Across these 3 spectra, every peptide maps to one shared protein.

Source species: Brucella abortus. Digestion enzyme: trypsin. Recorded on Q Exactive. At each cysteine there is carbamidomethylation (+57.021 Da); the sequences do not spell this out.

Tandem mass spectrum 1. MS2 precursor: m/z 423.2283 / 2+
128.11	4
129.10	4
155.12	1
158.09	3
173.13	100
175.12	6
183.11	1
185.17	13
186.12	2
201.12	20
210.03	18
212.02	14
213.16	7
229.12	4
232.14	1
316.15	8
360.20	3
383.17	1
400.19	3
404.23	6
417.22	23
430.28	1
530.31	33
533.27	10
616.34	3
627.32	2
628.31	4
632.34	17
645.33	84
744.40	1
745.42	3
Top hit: TVDLGQGR
Est. probability: 0.99
Marked peaks:
173.13	a2
645.33	y6
530.31	y5
417.22	y4
201.12	b2
316.15	b3
175.12	y1
229.12	internal-DL
628.31	y6-NH3
158.09	y1-NH3
400.19	y4-NH3
360.20	y3
627.32	y6-H2O
744.40	y7
232.14	y2
183.11	b2-H2O
Likely interfering peptide: VLVEGTAR/2 at m/z 422.75, with b2 213.16, y4 404.23, y5 533.27, y6 632.34, y7 745.42

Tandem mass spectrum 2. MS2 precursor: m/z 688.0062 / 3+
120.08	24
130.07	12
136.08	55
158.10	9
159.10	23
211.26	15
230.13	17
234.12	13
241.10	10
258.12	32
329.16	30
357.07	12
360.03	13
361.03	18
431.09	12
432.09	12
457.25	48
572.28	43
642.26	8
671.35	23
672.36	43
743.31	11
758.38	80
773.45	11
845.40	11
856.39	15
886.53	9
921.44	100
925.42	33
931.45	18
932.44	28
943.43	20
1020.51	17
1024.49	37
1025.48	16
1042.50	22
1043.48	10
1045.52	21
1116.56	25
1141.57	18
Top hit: NFENHTISVVYSVDQGPR
Est. probability: 0.99
Marked peaks:
921.44	y8
758.38	y7
136.08	immonium Y
457.25	y4
572.28	y5
1024.49	b9-H2O
925.42	b8-H2O
120.08	immonium F
671.35	y6
1042.50	b9
943.43	b8
1141.57	b10
1020.51	y9
1025.48	b9-NH3
856.39	b7
234.12	a2
743.31	b6
642.26	b5

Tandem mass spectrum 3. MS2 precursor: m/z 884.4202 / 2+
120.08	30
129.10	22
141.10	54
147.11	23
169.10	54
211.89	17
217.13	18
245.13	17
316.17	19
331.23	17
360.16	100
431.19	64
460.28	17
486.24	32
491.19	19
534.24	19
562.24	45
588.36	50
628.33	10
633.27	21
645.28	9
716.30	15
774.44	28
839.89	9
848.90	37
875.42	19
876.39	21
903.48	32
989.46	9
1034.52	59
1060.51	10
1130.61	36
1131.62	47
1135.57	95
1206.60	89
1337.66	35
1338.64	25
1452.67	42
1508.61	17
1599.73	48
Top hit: APFDMATMEADKEAIK
Est. probability: 0.99
Marked peaks:
360.16	internal-PFD
1135.57	y10
1206.60	y11
431.19	b4
1034.52	y9
169.10	b2
141.10	a2
1599.73	y14
562.24	b5
1452.67	y13
848.90	y15²⁺
1337.66	y12
903.48	y8
120.08	immonium F
774.44	y7
147.11	y1
129.10	y1-H2O
633.27	b6
316.17	b3
491.19	internal-PFDM
534.24	a5
875.42	precursor-H2O²⁺
217.13	internal-PF-CO
331.23	y3
460.28	y4
245.13	internal-PF
716.30	b7-H2O
839.89	y15-H2O²⁺

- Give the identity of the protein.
  Outer membrane protein assembly factor BamA (bamA, Q57CY5).

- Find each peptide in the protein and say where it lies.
  APFDMATMEADKEAIK (135-150), TVDLGQGR (167-174), NFENHTISVVYSVDQGPR (342-359).

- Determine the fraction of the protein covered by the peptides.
  In residues: 42 of 781, or 5%.